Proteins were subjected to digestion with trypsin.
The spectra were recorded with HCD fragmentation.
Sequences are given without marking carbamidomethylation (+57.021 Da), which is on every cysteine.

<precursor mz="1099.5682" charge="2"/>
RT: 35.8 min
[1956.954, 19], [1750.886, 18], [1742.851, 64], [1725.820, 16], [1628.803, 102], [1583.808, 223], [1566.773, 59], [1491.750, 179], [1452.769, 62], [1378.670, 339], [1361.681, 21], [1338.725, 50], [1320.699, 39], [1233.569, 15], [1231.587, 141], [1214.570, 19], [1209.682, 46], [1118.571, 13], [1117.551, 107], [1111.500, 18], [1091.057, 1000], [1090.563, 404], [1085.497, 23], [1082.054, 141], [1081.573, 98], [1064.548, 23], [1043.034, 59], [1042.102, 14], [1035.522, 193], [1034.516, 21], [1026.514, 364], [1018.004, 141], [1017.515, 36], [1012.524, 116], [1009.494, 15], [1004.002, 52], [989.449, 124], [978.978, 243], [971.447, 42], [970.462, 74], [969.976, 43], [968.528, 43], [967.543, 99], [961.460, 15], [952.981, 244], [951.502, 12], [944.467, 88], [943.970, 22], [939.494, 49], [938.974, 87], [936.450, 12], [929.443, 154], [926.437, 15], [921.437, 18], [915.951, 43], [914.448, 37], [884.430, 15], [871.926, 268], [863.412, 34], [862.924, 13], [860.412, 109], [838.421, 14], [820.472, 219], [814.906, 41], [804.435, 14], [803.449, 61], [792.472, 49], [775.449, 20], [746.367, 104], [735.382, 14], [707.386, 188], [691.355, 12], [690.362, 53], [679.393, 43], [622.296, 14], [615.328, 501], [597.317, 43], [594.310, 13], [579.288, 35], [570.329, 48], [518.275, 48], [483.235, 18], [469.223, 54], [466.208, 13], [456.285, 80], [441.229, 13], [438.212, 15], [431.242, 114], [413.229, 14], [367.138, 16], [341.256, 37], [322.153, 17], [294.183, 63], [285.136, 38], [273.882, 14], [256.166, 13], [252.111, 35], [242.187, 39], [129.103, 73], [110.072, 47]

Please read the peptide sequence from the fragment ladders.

The neutral mass is 2197.122 Da for the 2+ precursor at m/z 1099.5682.

Start at 19.018 (water plus a proton) and follow the y series from the C-terminus:
y2 294.183: +275.165 = a gap that fits F + K (order open)
y3 431.242: +137.059 = H
y4 518.275: +87.033 = S
y5 615.328: +97.053 = P
y6 746.367: +131.039 = M
y7 860.412: +114.045 = N
y8 989.449: +129.037 = E
y9 1117.551: +128.102 = K
y10 1231.587: +114.036 = N
y11 1378.670: +147.083 = F
y12 1491.750: +113.080 = L/I
y13 1628.803: +137.053 = H
y14 1742.851: +114.048 = N
y16 1956.954: +214.103 = a gap that fits D + V (order open)
What is left from the last y ion to MH+: 241.18 = a gap that fits K + L/I (order open)

b series, read from the N-terminus, starting from a proton (1.007):
b2 242.187: +241.180 = a gap that fits K + L/I (order open)
b3 341.256: +99.069 = V
b4 456.285: +115.029 = D
b5 570.329: +114.044 = N
b6 707.386: +137.057 = H
b7 820.472: +113.086 = L/I
b8 967.543: +147.071 = F
b10 1209.682: +242.139 = a gap that fits E + L/I, or K + N (order open)
b11 1338.725: +129.043 = E
b12 1452.769: +114.044 = N
b13 1583.808: +131.039 = M

The steps fix [241.180]VDNHLFNKENMPSH[275.165], where a mass stands for residues that they leave open. Mass does not tell L from I, so L stands for either.

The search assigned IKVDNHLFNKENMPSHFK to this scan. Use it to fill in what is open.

241.180 Da is IK, whose residues add up to 241.179.
275.165 Da is FK, whose residues add up to 275.163.
The peptide's calculated mass is 2197.110 Da.

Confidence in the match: 0.99
Peak identities:
mz,ion
1091.057,p-NH3^2
615.328,y5
1090.563,p-H2O^2
1026.514,b17^2
1378.670,y11
871.926,y14^2
952.981,b16^2
978.978,y16^2
1583.808,b13
820.472,b7
707.386,b6
1491.750,y12
929.443,y15^2
1231.587,y10
1018.004,b17-NH3^2
989.449,y8
431.242,y3
860.412,y7
1117.551,y9
746.367,y6
1628.803,y13
967.543,b8
944.467,b16-NH3^2
456.285,b4
970.462,y16-NH3^2
129.103,y1-H2O
1742.851,y14
294.183,y2
1452.769,b12
803.449,b7-NH3
1043.034,y17^2
1566.773,b13-NH3
469.223,int. PSHF
690.362,b6-NH3
1338.725,b11
792.472,a7
570.329,b5
518.275,y4
110.072,immonium H
1209.682,b10
597.317,y5-H2O
969.976,y16-H2O^2
679.393,a6
971.447,y8-H2O
814.906,y13^2
242.187,b2
285.136,int. HF
341.256,b3
1017.515,b17-H2O^2
252.111,int. NH
863.412,y14-NH3^2
1064.548,b9-NH3
943.970,b16-H2O^2
1034.516,y17-NH3^2
1956.954,y16
1214.570,y10-NH3
322.153,int. PSH
1725.820,y14-NH3
367.138,int. DNH
413.229,y3-H2O
862.924,y14-H2O^2
466.208,int. VDNH